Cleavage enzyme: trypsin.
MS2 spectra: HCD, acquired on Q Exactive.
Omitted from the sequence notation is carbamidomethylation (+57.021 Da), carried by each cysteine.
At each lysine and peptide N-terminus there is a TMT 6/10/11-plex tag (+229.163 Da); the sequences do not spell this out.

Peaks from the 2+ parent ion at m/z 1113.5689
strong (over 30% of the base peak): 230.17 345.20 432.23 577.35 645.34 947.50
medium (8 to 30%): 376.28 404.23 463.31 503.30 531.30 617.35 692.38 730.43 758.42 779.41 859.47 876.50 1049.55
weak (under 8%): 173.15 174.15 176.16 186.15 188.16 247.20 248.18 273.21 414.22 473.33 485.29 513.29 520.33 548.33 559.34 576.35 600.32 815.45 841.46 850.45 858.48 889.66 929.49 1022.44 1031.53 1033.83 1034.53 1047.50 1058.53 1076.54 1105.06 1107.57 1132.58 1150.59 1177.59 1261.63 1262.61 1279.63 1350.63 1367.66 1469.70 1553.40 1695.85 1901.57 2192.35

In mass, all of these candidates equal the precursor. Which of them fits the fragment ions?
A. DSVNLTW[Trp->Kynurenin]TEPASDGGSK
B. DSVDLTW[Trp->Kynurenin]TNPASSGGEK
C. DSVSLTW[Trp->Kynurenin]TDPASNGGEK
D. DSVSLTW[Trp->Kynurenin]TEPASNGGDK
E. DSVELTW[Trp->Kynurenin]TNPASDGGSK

The answer is A, DSVNLTW[Trp->Kynurenin]TEPASDGGSK.

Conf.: high
Assignments:
230.17  whole tag
345.20  b1
376.28  y1
404.23  a2
414.22  b2-H2O
432.23  b2
463.31  y2
503.30  a3
513.29  b3-H2O
520.33  y3
531.30  b3
559.34  y4-H2O
577.35  y4
617.35  a4
645.34  b4
692.38  y5
730.43  a5
758.42  b5
779.41  y6
841.46  b6-H2O
850.45  y7
859.47  b6
929.49  y8-H2O
947.50  y8
1031.53  b7-H2O
1049.55  b7
1058.53  y9-H2O
1076.54  y9
1105.06  precursor-NH3 2+
1132.58  b8-H2O
1150.59  b8
1177.59  y10
1261.63  b9-H2O
1262.61  b9-NH3
1279.63  b9
1350.63  y11-NH3
1367.66  y11
1695.85  y14